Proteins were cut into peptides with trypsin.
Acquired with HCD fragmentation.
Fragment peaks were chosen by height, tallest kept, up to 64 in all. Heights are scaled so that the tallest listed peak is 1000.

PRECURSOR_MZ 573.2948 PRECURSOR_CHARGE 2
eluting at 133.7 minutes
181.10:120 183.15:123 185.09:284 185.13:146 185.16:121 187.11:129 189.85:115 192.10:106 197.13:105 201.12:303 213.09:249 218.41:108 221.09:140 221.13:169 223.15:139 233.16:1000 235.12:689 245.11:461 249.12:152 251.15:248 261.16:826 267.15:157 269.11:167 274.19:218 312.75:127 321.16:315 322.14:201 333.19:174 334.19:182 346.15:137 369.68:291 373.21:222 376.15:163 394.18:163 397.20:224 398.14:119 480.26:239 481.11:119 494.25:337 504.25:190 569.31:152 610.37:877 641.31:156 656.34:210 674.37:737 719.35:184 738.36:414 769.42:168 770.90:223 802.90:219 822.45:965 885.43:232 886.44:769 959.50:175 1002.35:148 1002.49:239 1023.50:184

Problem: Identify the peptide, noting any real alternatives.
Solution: IFFPHMKPE (99%)

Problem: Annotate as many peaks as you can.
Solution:
* 233.16 = a2
* 245.11 = y2
* 261.16 = b2
* 321.16 = y5^2+
* 369.68 = y6^2+
* 373.21 = y3
* 397.20 = int. HMK
* 494.25 = int. PHMK
* 504.25 = y4
* 641.31 = y5
* 738.36 = y6
* 885.43 = y7

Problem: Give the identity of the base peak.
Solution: Peak m/z 233.16 -> a2: the first 2 residues (IF), charge 1+, minus CO.

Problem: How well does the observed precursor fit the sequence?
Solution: Using the theoretical m/z of 573.2942, one obtains an error of +1.0 ppm.

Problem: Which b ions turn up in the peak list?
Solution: b2.